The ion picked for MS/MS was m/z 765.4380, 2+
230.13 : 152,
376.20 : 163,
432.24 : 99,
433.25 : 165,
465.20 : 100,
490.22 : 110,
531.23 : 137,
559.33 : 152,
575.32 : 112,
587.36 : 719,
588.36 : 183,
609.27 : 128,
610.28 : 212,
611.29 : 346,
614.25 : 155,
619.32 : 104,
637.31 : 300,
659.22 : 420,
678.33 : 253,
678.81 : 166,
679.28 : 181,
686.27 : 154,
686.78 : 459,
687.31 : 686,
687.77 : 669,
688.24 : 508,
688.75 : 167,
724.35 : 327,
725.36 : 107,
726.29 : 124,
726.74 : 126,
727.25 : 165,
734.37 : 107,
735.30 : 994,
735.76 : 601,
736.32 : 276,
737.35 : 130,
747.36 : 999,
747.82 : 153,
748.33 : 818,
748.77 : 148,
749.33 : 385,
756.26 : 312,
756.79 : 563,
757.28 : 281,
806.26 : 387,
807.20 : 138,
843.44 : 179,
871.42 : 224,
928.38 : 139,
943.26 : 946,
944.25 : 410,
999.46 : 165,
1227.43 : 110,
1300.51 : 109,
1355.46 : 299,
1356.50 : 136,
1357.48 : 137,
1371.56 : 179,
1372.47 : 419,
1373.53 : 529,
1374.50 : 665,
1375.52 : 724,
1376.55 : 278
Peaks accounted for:
m/z 531.23: y5
m/z 559.33: a1
m/z 587.36: b1
m/z 588.36: b1+i
m/z 614.25: b8²⁺
m/z 659.22: y7
m/z 678.33: b9²⁺
m/z 724.35: b2
m/z 725.36: b2+i
m/z 756.79: p-H2O²⁺
m/z 806.26: y8
m/z 807.20: y8+i
m/z 843.44: a3
m/z 871.42: b3
m/z 928.38: b4
m/z 943.26: y9
m/z 944.25: y9+i
m/z 999.46: b5
First choice: (tmt)-K(tmt)HFGAGGNQR, 0.99
Modified residues: a TMT 6/10/11-plex tag on the N-terminus and a TMT 6/10/11-plex tag on K1; Monoisotopic mass: 1528.8628 Da; Precursor mass error: -0.9 ppm; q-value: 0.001; Stretches of unproven order: G6-N8

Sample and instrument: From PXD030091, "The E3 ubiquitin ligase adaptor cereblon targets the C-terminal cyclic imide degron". Organisms in this study: Homo sapiens and Bos taurus. The study maps C-terminal cyclic imide post-translational modifications in proteins and tests whether the E3 ligase adaptor cereblon recognises them as degrons. Proteomes of tissues (red blood cells, bovine lens) and human cell lines were profiled by TMT-labelled quantitative proteomics to see how cereblon regulates these modifications globally. S-trap cleanup and on-trap trypsin digestion (47 °C, 1 h); TMT isobaric labelling quenched with Tris; high-pH reversed-phase fractionation quenched with formic acid; LC-MS/MS on Orbitrap Fusion Lumos. Recorded for this sample: strain: MM.1S; material: cells. Proteins were subjected to digestion with trypsin. Spectra were recorded on Orbitrap Fusion Lumos using CID fragmentation. Fragment tolerance: 0.5 m/z.